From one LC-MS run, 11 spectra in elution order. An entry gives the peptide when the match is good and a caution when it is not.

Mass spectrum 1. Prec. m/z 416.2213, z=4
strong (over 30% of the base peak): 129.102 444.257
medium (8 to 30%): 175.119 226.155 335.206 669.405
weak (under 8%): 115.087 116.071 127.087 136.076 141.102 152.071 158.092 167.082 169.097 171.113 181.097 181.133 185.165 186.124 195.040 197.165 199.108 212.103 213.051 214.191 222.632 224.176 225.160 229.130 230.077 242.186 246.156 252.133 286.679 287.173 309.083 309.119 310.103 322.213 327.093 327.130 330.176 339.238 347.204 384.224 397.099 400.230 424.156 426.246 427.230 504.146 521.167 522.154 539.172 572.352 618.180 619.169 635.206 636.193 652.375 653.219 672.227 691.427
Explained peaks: 158.092 y1-NH3 | 171.113 internal-PT-CO | 175.119 y1 | 181.097 internal-PT-H2O | 199.108 internal-PT | 213.051 internal-N(-nh3)D | 214.191 a2 | 222.632 y4²⁺ | 224.176 b2-H2O | 225.160 b2-NH3 | 226.155 internal-PK | 229.130 y2-NH3 | 230.077 internal-DN | 242.186 b2 | 246.156 y2 | 286.679 y5²⁺ | 310.103 internal-PN(-nh3)D | 322.213 b3-NH3 | 327.093 internal-N(-nh3)DN | 330.176 y3-NH3 | 335.206 y6²⁺ | 339.238 b3 | 347.204 y3 | 426.246 y4-H2O | 427.230 y4-NH3 | 444.257 y4 | 539.172 internal-PN(-nh3)DND | 572.352 y5 | 652.375 y6-NH3 | 653.219 internal-PN(-nh3)DNDN | 669.405 y6
Putative peptide: KIPN(-nh3)DNDNVPKPTAR
Confidence: very weak
Alternative assignments: KIPNDNDN(-nh3)VPKPTAR (very weak); KIPNDN(-nh3)DNVPKPTAR (very weak)
The fragments leave the site open.

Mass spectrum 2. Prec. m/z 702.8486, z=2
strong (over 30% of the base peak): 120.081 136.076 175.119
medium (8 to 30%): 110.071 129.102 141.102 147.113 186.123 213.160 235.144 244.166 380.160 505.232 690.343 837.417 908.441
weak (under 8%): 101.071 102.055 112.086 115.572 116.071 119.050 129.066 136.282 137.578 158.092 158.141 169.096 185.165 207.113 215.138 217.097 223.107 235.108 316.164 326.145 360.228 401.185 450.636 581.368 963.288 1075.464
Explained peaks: 112.086 imm(R-NH3) | 120.081 imm(F) | 136.076 imm(Y) | 158.092 y1-NH3 | 175.119 y1 | 207.113 a2 | 217.097 b2-H2O | 235.108 b2 | 380.160 b3-H2O | 505.232 y4 | 690.343 y5 | 837.417 y6 | 908.441 y7
Putative peptide: FSYVAFK(cam)TNDR
Confidence: moderate

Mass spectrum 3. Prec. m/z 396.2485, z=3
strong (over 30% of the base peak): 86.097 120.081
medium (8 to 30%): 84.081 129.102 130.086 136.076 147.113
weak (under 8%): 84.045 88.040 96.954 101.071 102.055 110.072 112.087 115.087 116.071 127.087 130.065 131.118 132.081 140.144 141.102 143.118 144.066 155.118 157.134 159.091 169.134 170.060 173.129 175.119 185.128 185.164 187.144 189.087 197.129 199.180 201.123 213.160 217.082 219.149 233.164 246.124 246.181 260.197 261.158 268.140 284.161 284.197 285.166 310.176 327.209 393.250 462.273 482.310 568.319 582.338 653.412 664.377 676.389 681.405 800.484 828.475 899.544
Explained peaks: 84.045 imm(Q-NH3) | 84.081 imm(K-NH3) | 86.097 imm(L/I) | 101.071 imm(Q) | 112.087 imm(R-NH3) | 120.081 imm(F) | 129.102 y1-H2O | 130.086 y1-NH3 | 147.113 y1 | 185.164 internal-VI-CO | 197.129 y3²⁺ | 213.160 internal-VI | 233.164 internal-IF-CO | 246.181 y2 | 261.158 internal-IF | 284.161 internal-PSV | 285.166 internal-QR | 393.250 y3 | 462.273 b8-H2O²⁺ | 582.338 b5 | 653.412 a6 | 664.377 b6-NH3 | 681.405 b6
Putative peptide: LQRPSVIFVK
Confidence: very strong

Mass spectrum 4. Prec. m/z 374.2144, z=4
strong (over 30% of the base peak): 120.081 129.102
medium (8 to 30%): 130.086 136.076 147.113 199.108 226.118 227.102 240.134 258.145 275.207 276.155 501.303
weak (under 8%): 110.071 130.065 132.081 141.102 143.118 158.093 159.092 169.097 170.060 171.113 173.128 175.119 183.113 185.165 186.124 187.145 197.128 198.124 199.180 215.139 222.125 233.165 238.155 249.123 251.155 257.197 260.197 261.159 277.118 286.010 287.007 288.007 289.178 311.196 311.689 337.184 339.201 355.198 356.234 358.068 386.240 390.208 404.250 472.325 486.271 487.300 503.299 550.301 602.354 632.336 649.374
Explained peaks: 120.081 imm(F) | 129.102 y1-H2O | 130.086 y1-NH3 | 147.113 y1 | 251.155 y4²⁺ | 257.197 y2-H2O | 275.207 y2 | 337.184 internal-PEK-H2O | 355.198 internal-PEK | 386.240 y3-H2O | 404.250 y3 | 486.271 b4-NH3 | 501.303 y4 | 503.299 b4 | 602.354 y5
Putative peptide: (cam)-FGKLFEITPEKK
Confidence: very weak
Alternative assignments: FGK(cam)LFEITPEKK (very weak)
The fragments leave the site open.

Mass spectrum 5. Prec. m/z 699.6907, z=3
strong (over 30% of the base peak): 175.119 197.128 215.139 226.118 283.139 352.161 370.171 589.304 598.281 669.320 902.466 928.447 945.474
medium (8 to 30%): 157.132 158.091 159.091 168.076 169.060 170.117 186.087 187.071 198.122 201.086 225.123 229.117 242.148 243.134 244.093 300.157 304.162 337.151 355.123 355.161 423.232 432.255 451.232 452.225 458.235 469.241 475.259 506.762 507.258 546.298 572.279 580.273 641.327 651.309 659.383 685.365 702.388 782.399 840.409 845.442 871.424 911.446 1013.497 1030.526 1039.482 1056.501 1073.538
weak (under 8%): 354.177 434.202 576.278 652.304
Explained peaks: no assignments
Putative peptide: unknown

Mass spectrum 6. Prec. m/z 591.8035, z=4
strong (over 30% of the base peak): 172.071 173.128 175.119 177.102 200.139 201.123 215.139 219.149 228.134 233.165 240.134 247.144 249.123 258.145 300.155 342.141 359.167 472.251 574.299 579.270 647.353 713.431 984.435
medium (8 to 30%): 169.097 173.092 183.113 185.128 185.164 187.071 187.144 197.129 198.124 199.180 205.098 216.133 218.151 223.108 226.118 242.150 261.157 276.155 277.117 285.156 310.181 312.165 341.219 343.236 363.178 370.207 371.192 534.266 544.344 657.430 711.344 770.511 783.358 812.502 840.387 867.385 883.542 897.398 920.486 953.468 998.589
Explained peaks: 177.102 a2 | 205.098 b2 | 258.145 y2-H2O | 276.155 y2 | 472.251 b9-NH3²⁺ | 534.266 b5 | 647.353 b6 | 920.486 y7-H2O
Putative peptide: GFSKNILEASYNTRYETIEK with an M+1 precursor
Confidence: weak

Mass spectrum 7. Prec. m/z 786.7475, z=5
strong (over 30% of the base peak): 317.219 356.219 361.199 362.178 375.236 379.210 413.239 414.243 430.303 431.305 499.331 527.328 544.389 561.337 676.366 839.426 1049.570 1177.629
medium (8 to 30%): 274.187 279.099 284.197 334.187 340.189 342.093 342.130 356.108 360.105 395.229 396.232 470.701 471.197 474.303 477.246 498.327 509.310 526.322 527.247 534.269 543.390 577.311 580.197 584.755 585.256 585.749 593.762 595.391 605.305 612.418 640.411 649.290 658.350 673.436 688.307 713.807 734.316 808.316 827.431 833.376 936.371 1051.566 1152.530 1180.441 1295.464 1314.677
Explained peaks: 274.187 y2 | 279.099 internal-YD | 340.189 internal-PEI | 342.093 internal-EDD-H2O | 342.130 internal-DPE | 360.105 internal-EDD | 361.199 b3-H2O | 362.178 b3-NH3 | 375.236 y3 | 379.210 b3 | 470.701 b8-H2O²⁺ | 471.197 b8-NH3²⁺ | 474.303 y4 | 477.246 internal-PEIH | 527.247 b9-H2O²⁺ | 534.269 internal-PEIHG | 561.337 y5 | 580.197 internal-PDDHD | 584.755 b10-H2O²⁺ | 585.256 b10-NH3²⁺ | 593.762 b10²⁺ | 605.305 internal-PEIHGA | 658.350 y6-H2O | 676.366 y6 | 688.307 b6-H2O | 713.807 b12-NH3²⁺ | 827.431 y15²⁺ | 839.426 y7 | 1049.570 y9 | 1177.629 y11 | 1314.677 y12
Putative peptide: QHIPDDHDLDQEDDEDDQDPEIHGAPIYDSVTVR with an M+1 precursor
Confidence: strong

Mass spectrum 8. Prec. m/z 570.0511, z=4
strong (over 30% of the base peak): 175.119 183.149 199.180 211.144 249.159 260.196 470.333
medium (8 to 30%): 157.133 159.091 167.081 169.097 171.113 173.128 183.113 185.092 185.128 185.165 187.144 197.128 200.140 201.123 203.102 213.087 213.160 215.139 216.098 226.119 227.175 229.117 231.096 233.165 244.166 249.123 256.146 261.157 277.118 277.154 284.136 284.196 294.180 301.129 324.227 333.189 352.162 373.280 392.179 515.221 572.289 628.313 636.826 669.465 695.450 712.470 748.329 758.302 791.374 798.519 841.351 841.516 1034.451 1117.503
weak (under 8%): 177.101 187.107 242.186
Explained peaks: 187.144 y3²⁺ | 242.186 y2-H2O | 249.159 a2 | 260.196 y2 | 277.154 b2 | 324.227 internal-PLL | 352.162 internal-DVH | 373.280 y3 | 392.179 b3 | 470.333 y4 | 515.221 internal-DVHY | 628.313 b5 | 695.450 y6-NH3 | 712.470 y6 | 791.374 b6 | 841.516 y7 | 1034.451 b8 | 1117.503 b9-H2O
Putative peptide: YIDVHYNETTVTEAK(carb)PLLK
Confidence: strong

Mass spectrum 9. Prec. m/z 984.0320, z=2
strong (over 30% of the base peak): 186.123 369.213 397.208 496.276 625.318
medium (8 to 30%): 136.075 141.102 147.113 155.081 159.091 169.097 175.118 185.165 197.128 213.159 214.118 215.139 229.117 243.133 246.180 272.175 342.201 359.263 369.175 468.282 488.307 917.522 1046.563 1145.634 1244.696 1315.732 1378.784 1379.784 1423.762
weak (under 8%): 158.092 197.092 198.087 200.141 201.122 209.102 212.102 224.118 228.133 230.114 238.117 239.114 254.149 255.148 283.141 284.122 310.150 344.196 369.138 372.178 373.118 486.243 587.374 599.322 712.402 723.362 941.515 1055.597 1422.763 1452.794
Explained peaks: 158.092 y1-NH3 | 159.091 imm(W) | 175.118 y1 | 272.175 a2 | 723.362 b6 | 917.522 y8 | 1046.563 y9 | 1145.634 y10 | 1244.696 y11 | 1315.732 y12 | 1452.794 y13
Putative peptide: WLNTHAVVEPFVIATNR
Confidence: strong

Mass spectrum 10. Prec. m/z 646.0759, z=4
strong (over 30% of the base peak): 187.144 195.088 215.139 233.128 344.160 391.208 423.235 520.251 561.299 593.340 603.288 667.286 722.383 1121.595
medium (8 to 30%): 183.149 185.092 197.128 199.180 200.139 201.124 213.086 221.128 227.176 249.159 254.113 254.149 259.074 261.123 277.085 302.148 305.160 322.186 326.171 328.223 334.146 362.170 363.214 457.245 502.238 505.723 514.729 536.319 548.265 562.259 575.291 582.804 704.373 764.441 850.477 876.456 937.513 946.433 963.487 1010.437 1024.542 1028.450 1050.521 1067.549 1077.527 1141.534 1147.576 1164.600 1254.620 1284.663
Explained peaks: no assignments
Putative peptide: no reliable match

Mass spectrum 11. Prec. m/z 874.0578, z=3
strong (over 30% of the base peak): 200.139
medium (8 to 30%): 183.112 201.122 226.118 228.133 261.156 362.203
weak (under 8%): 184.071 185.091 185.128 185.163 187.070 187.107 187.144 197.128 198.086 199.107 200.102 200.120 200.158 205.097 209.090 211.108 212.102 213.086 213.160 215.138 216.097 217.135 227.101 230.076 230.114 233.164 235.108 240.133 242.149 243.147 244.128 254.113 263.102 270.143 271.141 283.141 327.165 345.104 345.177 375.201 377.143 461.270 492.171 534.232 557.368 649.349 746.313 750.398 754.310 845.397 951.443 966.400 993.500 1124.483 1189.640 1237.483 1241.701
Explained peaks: 183.112 internal-TV-H2O | 185.091 internal-DP-CO | 198.086 internal-TN-H2O | 200.139 a2 | 201.122 internal-TV | 211.108 b2-NH3 | 213.086 internal-DP | 216.097 internal-TN | 228.133 b2 | 230.076 internal-DN | 235.108 internal-FD-CO | 243.147 y2-H2O | 244.128 y2-NH3 | 261.156 y2 | 263.102 internal-FD | 345.104 internal-DND | 345.177 y3-NH3 | 362.203 y3 | 375.201 b3 | 377.143 internal-FDN | 461.270 y4 | 492.171 internal-FDND | 534.232 internal-DFRD | 649.349 y6 | 746.313 internal-PDFRDD | 750.398 y7 | 845.397 y14²⁺ | 951.443 y16²⁺ | 993.500 y9
Putative peptide: NIFDNDPDFRDDYGWTSTVTNK
Confidence: strong

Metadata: The digest was prepared with trypsin. The spectra were recorded with HCD fragmentation.